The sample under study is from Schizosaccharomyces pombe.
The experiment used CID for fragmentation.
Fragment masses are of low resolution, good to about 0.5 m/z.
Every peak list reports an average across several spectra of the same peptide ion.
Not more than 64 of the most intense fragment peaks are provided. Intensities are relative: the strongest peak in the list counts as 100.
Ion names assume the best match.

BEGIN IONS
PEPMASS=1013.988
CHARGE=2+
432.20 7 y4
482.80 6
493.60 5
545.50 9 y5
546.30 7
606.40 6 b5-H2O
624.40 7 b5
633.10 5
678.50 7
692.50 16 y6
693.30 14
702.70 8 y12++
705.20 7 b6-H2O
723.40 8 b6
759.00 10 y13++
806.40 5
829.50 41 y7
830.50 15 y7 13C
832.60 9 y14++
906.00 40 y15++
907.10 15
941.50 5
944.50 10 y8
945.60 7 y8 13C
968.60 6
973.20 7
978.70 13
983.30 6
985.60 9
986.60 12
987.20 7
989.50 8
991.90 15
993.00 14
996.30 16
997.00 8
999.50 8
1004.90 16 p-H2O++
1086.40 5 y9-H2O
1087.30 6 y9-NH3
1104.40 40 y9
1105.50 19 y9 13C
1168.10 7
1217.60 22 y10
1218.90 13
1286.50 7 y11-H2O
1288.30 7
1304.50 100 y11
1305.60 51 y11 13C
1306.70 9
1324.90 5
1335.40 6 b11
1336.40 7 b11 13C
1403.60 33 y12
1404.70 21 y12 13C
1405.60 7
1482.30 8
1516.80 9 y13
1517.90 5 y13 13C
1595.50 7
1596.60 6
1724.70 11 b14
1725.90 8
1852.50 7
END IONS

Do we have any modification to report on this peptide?
Yes. Mods: carbamidomethylation on C9.

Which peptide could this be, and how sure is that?
TDFFLVSLC(+57.02)DHFLEGAR
Confidence: 99%

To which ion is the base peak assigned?
Peak at m/z 1304.50, assigned y11: the last 11 residues (SLCDHFLEGAR), charge 1+.